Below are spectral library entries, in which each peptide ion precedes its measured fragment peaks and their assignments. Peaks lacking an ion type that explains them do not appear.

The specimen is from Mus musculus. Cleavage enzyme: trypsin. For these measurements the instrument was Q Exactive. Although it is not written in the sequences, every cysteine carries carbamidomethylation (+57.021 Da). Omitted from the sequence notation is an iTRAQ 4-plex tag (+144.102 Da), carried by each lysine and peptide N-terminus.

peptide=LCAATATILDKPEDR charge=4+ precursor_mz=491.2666
1. 145.0970, 57 internal AT-28
2. 145.1080, 110 whole tag
3. 173.0920, 58 internal AT
4. 175.1190, 396 y1
5. 258.1930, 89 b1
6. 290.1460, 269 y2
7. 394.7230, 1000 y5^2
8. 418.2240, 306 b2
9. 452.2360, 181 y6^2
10. 461.2670, 80 a3
11. 489.2620, 542 b3
12. 501.3160, 63 internal LDK
13. 508.7780, 606 y7^2
14. 516.2410, 259 y4
15. 560.2990, 397 b4
16. 565.3210, 203 y8^2
17. 614.3270, 101 internal DKPE
18. 615.8450, 171 y9^2
19. 643.3360, 317 b5-18
20. 651.3630, 68 y10^2
21. 661.3470, 122 b5
22. 714.3740, 85 b6-18
23. 788.4400, 158 y5
24. 815.4220, 98 b7-18
25. 903.4660, 94 y6
26. 1016.5500, 101 y7
Confidence in the match: near certain, 99%

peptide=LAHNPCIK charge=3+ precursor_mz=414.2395
1. 110.0720, 419 immonium H
2. 145.1090, 260 whole tag
3. 181.1090, 57 internal AH-28
4. 209.1040, 43 internal AH
5. 230.0960, 139 internal PC-28
6. 230.1990, 77 a1
7. 233.6490, 180 b3^2
8. 252.1100, 59 internal HN
9. 258.0910, 158 internal PC
10. 258.1940, 187 b1
11. 290.6710, 188 b4^2
12. 291.2150, 1000 y1
13. 323.1470, 35 internal AHN
14. 329.2310, 239 b2
15. 331.1950, 128 y4^2
16. 404.3000, 604 y2
17. 438.2960, 281 a3
18. 466.2910, 177 b3
19. 547.3050, 79 y3-17
20. 564.3310, 420 y3
21. 580.3350, 90 b4
22. 661.3850, 184 y4
Confidence in the match: near certain, 99%

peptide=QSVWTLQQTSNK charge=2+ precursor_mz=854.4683
1. 145.1090, 966 whole tag
2. 245.1730, 306 a1
3. 273.1670, 781 b1
4. 291.2150, 979 y1
5. 342.1880, 196 b2-18
6. 360.2000, 578 b2
7. 405.2570, 472 y2
8. 431.2730, 627 a3
9. 441.2560, 375 b3-18
10. 459.2690, 1000 b3
11. 492.2910, 628 y3
12. 593.3360, 563 y4
13. 617.3520, 139 a4
14. 645.3490, 191 b4
15. 703.3750, 139 y5-18
16. 704.3750, 278 y5-17
17. 721.3950, 179 y5
18. 728.3860, 282 b5-18
19. 832.4370, 361 y6-17
20. 849.4560, 199 y6
21. 962.5340, 157 y7
22. 1063.5720, 143 y8
23. 1249.6740, 154 y9
Confidence in the match: near certain, 99%

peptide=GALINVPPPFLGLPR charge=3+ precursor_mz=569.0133
1. 120.0810, 1000 immonium F
2. 145.1090, 313 whole tag
3. 175.1190, 136 y1
4. 273.1680, 143 b2
5. 294.1800, 107 internal VPP
6. 386.2520, 412 b3
7. 400.2440, 121 y7^2
8. 448.7710, 333 y8^2
9. 499.3370, 247 b4
10. 555.3610, 119 y5
11. 613.3790, 753 b5
12. 702.4280, 113 y6
13. 712.4480, 204 b6
14. 799.4820, 488 y7
15. 896.5350, 425 y8
16. 993.5880, 347 y9
Confidence in the match: near certain, 99%